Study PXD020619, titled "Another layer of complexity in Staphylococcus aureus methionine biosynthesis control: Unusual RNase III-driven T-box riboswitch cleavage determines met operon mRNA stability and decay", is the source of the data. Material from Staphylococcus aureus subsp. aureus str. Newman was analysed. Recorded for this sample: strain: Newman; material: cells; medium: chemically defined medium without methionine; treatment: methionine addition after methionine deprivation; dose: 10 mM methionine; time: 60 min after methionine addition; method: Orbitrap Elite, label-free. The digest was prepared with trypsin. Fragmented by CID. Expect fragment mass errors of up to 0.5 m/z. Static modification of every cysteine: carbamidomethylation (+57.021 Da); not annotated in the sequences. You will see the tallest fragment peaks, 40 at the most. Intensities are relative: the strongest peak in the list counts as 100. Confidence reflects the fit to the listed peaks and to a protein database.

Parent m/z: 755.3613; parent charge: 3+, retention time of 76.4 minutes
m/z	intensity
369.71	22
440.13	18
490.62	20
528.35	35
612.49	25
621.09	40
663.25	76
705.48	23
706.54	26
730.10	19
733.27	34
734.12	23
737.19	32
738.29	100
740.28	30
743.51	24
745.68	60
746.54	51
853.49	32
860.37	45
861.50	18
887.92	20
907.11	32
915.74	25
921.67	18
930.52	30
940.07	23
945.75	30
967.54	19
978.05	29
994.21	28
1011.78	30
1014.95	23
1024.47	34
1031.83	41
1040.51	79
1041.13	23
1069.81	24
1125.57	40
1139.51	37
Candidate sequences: {"ALGYGIHGEQVDGNDPLAM[Oxidation]YK": "confident, 99%"}
Error: +1.8 ppm; Backbone bonds with an ion: 10 of 20; From protein: 2-oxoisovalerate dehydrogenase subunit alpha (NWMN_1423, A0A0H3K8A9); Residues: 201-221
Assignments:
738.29: y6
1040.51: y19(2+)
1125.57: b11
621.09: b12(2+)
1139.51: y10
528.35: y4
1024.47: y9
853.49: y7
1011.78: y18(2+)
930.52: y17(2+)
978.05: b19(2+)
706.54: b14(2+)
369.71: y6(2+)
967.54: y8
921.67: y17-H2O(2+)
440.13: y3-NH3